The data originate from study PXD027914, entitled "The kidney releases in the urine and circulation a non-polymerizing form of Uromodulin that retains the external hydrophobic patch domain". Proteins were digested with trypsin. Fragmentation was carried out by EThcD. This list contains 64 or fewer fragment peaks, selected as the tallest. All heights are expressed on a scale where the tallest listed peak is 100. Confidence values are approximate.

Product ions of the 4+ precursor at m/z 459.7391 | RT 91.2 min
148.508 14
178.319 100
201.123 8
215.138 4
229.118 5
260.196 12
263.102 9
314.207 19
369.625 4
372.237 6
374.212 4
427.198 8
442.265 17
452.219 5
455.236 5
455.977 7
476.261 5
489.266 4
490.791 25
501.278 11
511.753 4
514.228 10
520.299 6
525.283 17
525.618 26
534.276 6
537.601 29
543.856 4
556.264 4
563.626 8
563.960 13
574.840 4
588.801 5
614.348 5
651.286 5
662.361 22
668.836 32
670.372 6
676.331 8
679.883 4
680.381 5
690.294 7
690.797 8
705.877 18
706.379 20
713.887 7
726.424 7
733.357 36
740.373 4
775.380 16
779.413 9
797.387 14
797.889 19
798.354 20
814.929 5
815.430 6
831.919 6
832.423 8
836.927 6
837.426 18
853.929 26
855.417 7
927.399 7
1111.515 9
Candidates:
  FDFSHFEAIKPEQIK [50%]
  FDFSHFEAIKPEQLK [50%]
Leucine and isoleucine cannot be told apart here.
Interpreted peaks, taking the likeliest candidate:
260.196: y2
263.102: b2
372.237: z3
427.198: c3
442.265: internal EAIK
455.236: precursor-H2O(4+)
476.261: y12(3+)
501.278: z4
514.228: c4
520.299: z9(2+)
525.283: y13(3+)
525.618: y13(3+) isotope
556.264: c9(2+)
563.626: y14(3+)
563.960: y14(3+) isotope
614.348: y5
651.286: c5
662.361: z11(2+)
668.836: c11(2+)
670.372: y11(2+)
705.877: z12(2+)
706.379: z12(2+) isotope
713.887: y12(2+)
726.424: z6
733.357: c12(2+)
779.413: z13(2+)
797.387: c13(2+)
797.889: c13(2+) isotope
798.354: c6
836.927: z14(2+)
853.929: c14(2+)
927.399: c7
1111.515: c9